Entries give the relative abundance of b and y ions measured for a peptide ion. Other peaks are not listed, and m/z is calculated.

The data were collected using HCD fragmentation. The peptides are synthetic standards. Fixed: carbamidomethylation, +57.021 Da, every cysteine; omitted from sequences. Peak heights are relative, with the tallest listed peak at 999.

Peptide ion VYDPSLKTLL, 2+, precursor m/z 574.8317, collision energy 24
132.102 [160] y1
245.186 [40] y2
263.139 [509] b2
346.234 [10] y3
378.166 [699] b3
386.252 [240] y7^2+
443.766 [230] y8^2+
452.742 [20] b8^2+
474.329 [70] y4
525.297 [70] y9^2+
587.413 [40] y5
674.445 [60] y6
675.335 [40] b6
771.497 [999] y7
803.430 [20] b7
886.524 [719] y8
904.477 [70] b8
1017.562 [120] b9
1049.588 [100] y9

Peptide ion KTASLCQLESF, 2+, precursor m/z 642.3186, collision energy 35
166.086 [999] y1
230.150 [30] b2
253.118 [839] y2
301.187 [40] b3
331.171 [70] b6^2+
382.161 [20] y3
388.219 [60] b4
395.200 [40] b7^2+
451.742 [20] b8^2+
501.303 [230] b5
661.334 [160] b6
789.392 [350] b7
902.476 [180] b8
1031.519 [150] b9
1118.551 [30] b10

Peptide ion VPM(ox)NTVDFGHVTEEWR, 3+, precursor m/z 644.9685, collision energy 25
197.128 [187] b2
361.198 [375] y2
478.733 [250] y7^2+
507.244 [125] y8^2+
557.753 [624] b10^2+
559.254 [62] b5
580.778 [999] y9^2+
607.287 [312] b11^2+
619.283 [125] y4
638.291 [187] y10^2+
687.826 [187] y11^2+
720.331 [812] y5
738.349 [187] y12^2+
773.350 [312] b7
786.854 [250] b14^2+
795.371 [437] y13^2+
819.400 [500] y6
868.888 [562] y14^2+
917.415 [312] y15^2+
977.440 [62] b9

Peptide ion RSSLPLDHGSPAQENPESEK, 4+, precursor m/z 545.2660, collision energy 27
147.113 [20] y1
295.145 [200] y5^2+
331.172 [20] b3
352.167 [40] y6^2+
363.187 [70] y3
383.200 [40] b11^3+
406.879 [20] b12^3+
416.688 [10] y7^2+
444.257 [50] b4
449.565 [20] b13^3+
453.743 [20] b8^2+
480.717 [20] y8^2+
482.254 [30] b9^2+
492.230 [40] y4
492.579 [20] b14^3+
525.770 [629] b10^2+
574.296 [40] b11^2+
589.283 [589] y5
609.815 [999] b12^2+
654.393 [10] b6
673.844 [470] b13^2+
703.326 [230] y6
705.318 [20] y13^2+
738.365 [290] b14^2+
769.420 [20] b7
795.387 [80] b15^2+
832.368 [200] y7
906.479 [20] b8
960.427 [30] y8
1050.533 [30] b10

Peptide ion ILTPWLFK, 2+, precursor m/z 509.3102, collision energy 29
147.113 [50] y1
227.175 [450] b2
294.181 [80] y2
328.223 [100] b3
345.702 [100] y5^2+
396.226 [80] y6^2+
407.265 [90] y3
593.345 [110] y4
611.355 [10] b5
690.397 [539] y5
791.445 [999] y6
904.529 [270] y7

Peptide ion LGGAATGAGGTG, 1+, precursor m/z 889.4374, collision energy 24
370.208 [160] b5
419.188 [380] y6
471.256 [320] b6
520.236 [999] y7
528.278 [280] b7
591.273 [440] y8
599.315 [929] b8
656.336 [310] b9
662.310 [160] y9
713.358 [360] b10
719.332 [200] y10
814.405 [839] b11

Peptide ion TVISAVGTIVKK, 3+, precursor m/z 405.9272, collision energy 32
147.113 [420] y1
201.123 [909] b2
275.208 [589] y2
314.207 [60] b3
372.753 [120] y7^2+
374.276 [360] y3
408.271 [80] y8^2+
451.787 [260] y9^2+
487.360 [190] y4
508.329 [50] y10^2+
588.408 [110] y5
645.429 [999] y6
744.498 [420] y7
815.535 [420] y8
902.567 [659] y9

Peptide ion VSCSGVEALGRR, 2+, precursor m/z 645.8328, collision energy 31
175.119 [726] y1
187.108 [182] b2
347.138 [68] b3
351.206 [68] y6^2+
388.242 [250] y3
400.741 [91] y7^2+
429.251 [159] y8^2+
434.170 [45] b4
472.767 [182] y9^2+
491.192 [91] b5
501.326 [159] y4
552.783 [772] y10^2+
572.363 [454] y5
590.260 [68] b6
596.299 [999] y11^2+
701.405 [159] y6
719.303 [159] b7
800.474 [68] y7
857.495 [114] y8
944.527 [204] y9
1104.558 [91] y10
1116.547 [409] b11
1191.590 [45] y11

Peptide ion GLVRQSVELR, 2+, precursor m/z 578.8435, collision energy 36
171.113 [130] b2
175.119 [440] y1
270.181 [20] b3
288.203 [999] y2
417.246 [50] y3
426.282 [100] b4
435.246 [20] b8^2+
444.257 [20] y7^2+
493.791 [20] y8^2+
516.314 [50] y4
554.341 [10] b5
603.346 [200] y5
641.373 [80] b6
731.405 [270] y6
740.441 [150] b7
869.484 [999] b8
982.568 [150] b9

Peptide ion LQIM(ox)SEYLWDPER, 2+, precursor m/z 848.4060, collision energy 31
175.119 [110] y1
242.150 [609] b2
304.162 [10] y2
355.234 [120] b3
401.214 [999] y3
502.269 [40] b4
516.241 [180] y4
702.321 [200] y5
718.344 [20] b6
815.405 [150] y6
881.407 [20] b7
978.468 [200] y7
1107.510 [80] y8
1194.543 [270] y9
1341.578 [100] y10
1392.650 [20] b11
1454.662 [90] y11

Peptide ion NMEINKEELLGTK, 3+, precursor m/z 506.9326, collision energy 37
147.113 [769] y1
246.091 [300] b2
248.160 [270] y2
305.182 [999] y3
375.133 [180] b3
418.266 [589] y4
459.269 [150] y8^2+
516.290 [450] y9^2+
531.350 [390] y5
572.832 [320] y10^2+
637.354 [160] y11^2+
660.393 [589] y6
789.435 [909] y7
917.530 [420] y8
1031.573 [350] y9

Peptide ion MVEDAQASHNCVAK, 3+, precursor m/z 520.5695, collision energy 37
147.113 [519] y1
218.150 [549] y2
231.116 [470] b2
317.218 [100] y3
360.159 [20] b3
364.679 [90] y6^2+
443.714 [110] y8^2+
477.249 [230] y4
507.743 [90] y9^2+
543.261 [280] y10^2+
591.292 [529] y5
600.775 [280] y11^2+
665.296 [330] y12^2+
714.830 [110] y13^2+
728.351 [460] y6
815.383 [769] y7
886.420 [999] y8
1014.479 [130] y9
1085.516 [110] y10
1200.543 [90] y11

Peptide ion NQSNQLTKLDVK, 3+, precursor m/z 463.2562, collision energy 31
147.113 [350] y1
243.109 [170] b2
246.181 [999] y2
301.697 [30] y5^2+
330.141 [90] b3
352.221 [110] y6^2+
361.208 [80] y3
408.763 [60] y7^2+
472.792 [50] y8^2+
474.292 [140] y4
529.814 [130] y9^2+
572.242 [20] b5
573.330 [290] y10^2+
602.387 [90] y5
621.328 [20] b11^2+
703.435 [210] y6
816.519 [120] y7
944.578 [20] y8

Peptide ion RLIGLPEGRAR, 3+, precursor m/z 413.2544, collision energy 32
175.119 [120] y1
230.143 [999] y4^2+
246.156 [50] y2
270.192 [40] b2
343.191 [270] y6^2+
383.277 [20] b3
399.733 [30] y7^2+
428.243 [110] y8^2+
440.298 [470] b4
459.279 [50] y4
484.785 [190] y9^2+
496.804 [60] b9^2+
532.322 [20] b10^2+
541.327 [270] y10^2+
553.382 [300] b5
588.321 [30] y5
685.374 [90] y6
779.477 [110] b7
855.480 [20] y8